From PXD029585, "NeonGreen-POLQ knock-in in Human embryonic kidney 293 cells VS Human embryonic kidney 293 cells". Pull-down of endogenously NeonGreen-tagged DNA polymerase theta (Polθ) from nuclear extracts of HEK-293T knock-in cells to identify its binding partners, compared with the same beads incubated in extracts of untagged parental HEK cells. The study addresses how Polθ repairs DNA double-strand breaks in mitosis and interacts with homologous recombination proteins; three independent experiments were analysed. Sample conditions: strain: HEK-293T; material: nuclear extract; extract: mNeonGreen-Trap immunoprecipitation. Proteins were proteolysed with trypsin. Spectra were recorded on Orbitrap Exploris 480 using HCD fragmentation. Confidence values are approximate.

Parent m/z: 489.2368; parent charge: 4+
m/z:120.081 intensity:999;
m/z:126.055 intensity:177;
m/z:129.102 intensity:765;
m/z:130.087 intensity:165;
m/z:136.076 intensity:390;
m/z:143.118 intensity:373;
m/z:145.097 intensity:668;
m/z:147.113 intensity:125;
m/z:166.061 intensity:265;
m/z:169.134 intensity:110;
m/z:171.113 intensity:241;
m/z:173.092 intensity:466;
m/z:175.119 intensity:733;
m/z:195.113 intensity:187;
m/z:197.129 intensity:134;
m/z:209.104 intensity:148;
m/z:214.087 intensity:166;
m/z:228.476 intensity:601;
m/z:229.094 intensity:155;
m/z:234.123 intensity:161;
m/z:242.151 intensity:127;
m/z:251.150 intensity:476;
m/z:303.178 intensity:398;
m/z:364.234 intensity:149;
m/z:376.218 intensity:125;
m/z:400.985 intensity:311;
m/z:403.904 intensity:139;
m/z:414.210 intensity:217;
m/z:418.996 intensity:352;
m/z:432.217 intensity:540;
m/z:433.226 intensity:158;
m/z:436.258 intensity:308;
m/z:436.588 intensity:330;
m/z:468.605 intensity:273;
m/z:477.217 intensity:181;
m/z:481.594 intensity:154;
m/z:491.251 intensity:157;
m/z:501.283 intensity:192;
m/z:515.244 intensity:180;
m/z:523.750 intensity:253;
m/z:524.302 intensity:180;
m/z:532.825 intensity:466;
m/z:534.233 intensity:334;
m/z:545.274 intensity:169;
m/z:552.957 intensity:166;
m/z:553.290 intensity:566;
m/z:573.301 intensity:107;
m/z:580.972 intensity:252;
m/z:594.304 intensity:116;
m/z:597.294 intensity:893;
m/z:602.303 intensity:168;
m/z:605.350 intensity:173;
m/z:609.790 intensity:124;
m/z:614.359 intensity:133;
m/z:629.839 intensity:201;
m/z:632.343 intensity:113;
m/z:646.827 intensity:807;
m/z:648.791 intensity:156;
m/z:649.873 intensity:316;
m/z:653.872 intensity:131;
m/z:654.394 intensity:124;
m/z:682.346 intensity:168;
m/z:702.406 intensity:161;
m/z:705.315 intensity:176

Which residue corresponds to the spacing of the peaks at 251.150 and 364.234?
They sit 113.084 apart, and that matches leucine or isoleucine (L/I) (residue mass 113.084).

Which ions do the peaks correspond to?
y1 (175.119); y3 (432.217); b2 (251.150); y2 (303.178); y3-H2O (414.210); b12^2+ (705.315); y9^2+ (545.274); b3 (364.234); y10^2+ (609.790)

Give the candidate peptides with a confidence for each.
{"IHIEENEDRDTGLEQR": "99%"}

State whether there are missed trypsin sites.
Number missed: 1, directly after R9.

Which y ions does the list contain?
y1, y2, y3, y9 and y10.

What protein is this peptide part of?
Tetratricopeptide repeat protein 17 (TTC17, Q96AE7), residues 91 to 106.

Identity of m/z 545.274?
The ion y9^2+ accounts for m/z 545.274: the last 9 residues (DRDTGLEQR), charge 2+.